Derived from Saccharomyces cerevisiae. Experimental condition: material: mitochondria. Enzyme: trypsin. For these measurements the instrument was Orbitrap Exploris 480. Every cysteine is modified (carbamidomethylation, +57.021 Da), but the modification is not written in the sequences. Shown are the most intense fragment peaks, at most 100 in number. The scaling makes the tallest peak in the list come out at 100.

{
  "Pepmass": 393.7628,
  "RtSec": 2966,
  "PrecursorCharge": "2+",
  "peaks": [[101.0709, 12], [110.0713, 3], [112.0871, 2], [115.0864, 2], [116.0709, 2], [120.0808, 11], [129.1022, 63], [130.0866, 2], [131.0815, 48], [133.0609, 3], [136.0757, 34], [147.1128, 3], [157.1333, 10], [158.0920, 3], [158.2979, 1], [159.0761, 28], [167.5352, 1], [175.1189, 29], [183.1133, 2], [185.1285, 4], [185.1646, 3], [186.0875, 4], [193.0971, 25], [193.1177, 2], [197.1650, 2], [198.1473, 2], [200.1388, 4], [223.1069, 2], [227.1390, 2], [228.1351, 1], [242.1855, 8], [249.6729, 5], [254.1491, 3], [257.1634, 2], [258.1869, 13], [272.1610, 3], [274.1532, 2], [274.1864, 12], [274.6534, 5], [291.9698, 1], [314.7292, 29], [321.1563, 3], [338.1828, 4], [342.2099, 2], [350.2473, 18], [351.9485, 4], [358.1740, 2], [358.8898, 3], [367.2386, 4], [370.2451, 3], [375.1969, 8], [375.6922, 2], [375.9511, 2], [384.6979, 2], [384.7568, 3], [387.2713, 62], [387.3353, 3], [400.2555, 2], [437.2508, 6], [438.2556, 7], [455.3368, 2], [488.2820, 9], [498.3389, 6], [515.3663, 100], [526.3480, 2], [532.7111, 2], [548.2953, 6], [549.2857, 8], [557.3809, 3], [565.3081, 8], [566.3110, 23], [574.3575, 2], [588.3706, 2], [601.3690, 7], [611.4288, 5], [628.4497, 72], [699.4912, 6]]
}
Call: SALKLVR
Est. probability: 99%
Modifications: none | Precursor error: -1.6 ppm | Matched intensity: 60% | Bonds covered: 6 of 6 | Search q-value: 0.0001 | Protein: Cytochrome b-c1 complex subunit 2, mitochondrial (QCR2, P07257) | Protein positions: 63-69 | Precursor neutral mass: 785.511 Da
Ion assignments:
ion	m/z
y4	515.3663
y5	628.4497
y3	387.2713
a2	131.0815
y1	175.1189
y5++	314.7292
b2	159.0761
y6++	350.2473
y4++	258.1869
y2	274.1864
internal AL-CO	157.1333
internal LK	242.1855
y6	699.4912
y4-NH3	498.3389
y4-NH3++	249.6729
y5-NH3	611.4288
internal AL	185.1285
y3-NH3	370.2451
b3-H2O	254.1491
b3	272.1610
prec-H2O++	384.7568
y1-NH3	158.0920
b4	400.2555
immonium R-NH3	112.0871
y2-NH3	257.1634